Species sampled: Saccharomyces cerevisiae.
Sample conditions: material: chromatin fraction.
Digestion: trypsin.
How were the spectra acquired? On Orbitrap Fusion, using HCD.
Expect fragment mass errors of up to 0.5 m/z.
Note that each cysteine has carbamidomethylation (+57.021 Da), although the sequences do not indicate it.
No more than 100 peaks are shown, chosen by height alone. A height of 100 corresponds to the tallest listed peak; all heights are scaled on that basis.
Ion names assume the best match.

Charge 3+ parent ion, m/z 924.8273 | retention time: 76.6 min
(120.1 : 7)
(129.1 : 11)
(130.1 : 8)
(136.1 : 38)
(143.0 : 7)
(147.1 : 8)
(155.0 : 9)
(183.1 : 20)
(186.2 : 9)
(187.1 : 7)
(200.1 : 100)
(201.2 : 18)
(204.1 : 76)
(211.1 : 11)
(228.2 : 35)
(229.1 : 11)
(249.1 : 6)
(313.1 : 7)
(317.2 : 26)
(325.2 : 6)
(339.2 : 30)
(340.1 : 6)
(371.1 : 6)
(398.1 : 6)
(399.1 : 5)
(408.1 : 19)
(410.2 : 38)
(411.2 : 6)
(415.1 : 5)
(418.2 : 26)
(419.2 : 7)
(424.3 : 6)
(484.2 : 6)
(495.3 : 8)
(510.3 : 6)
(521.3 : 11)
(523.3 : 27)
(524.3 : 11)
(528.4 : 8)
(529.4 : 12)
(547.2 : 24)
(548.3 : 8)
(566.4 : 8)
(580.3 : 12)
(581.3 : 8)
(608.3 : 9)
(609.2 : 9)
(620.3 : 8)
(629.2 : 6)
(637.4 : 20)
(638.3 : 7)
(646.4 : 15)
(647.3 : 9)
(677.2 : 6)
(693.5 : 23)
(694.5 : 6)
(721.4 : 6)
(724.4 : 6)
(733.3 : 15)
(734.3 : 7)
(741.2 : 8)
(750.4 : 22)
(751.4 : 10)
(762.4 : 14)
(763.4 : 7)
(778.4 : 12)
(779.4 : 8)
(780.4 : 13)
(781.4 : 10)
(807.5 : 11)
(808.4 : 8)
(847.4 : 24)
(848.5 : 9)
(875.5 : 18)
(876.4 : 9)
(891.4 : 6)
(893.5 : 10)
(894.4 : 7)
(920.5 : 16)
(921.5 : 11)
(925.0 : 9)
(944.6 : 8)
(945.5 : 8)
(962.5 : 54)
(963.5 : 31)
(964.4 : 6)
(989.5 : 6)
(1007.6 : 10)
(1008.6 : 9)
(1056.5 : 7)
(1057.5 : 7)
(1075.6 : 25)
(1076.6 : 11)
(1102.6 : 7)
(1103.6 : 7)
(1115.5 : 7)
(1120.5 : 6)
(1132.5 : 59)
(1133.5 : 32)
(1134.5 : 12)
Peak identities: 147.1 (y1 +K), 204.1 (y2 +G), 317.2 (y3 +I), 418.2 (y4 +T), 547.2 (y5 +E), 646.4 (y6 +V), 733.3 (y7 +S), 847.4 (y8 +N), 424.3 (y8^2+), 962.5 (y9 +D), 1075.6 (y10 +L), 1132.5 (y11 +G), 228.2 (b2 +NI), 325.2 (b3 +P), 566.4 (b5 +IQ), 637.4 (b6 +A), 750.4 (b7 +I), 807.5 (b8 +G), 920.5 (b9 +L), 1007.6 (b10 +S), 1120.5 (b11 +L), 129.1 (y1-H2O), 945.5 (y9-NH3), 211.1 (b2-NH3), 620.3 (b6-NH3), 989.5 (b10-H2O), 1102.6 (b11-H2O), 200.1 (a2), 136.1 (Y immonium), 419.2 (y4 isotope), 638.3 (b6 isotope), 734.3 (y7 isotope), 751.4 (b7 isotope), 808.4 (b8 isotope), 848.5 (y8 isotope), 921.5 (b9 isotope), 1076.6 (y10 isotope), 1133.5 (y11 isotope)
Best match: NIPIQAIGLSLYEDLGLDNSVETIGK
P(correct): 0.99
Modifications: none; Theoretical neutral mass: 2771.4593 Da; Precursor error: +0.3 ppm; Share of listed intensity explained: 55%; Bonds covered: 20 of 25; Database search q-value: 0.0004; Organism: Saccharomyces cerevisiae; Observed mass: 2771.460 Da; Order not shown by the fragments: N1-I2, I4-Q5, Y12-L15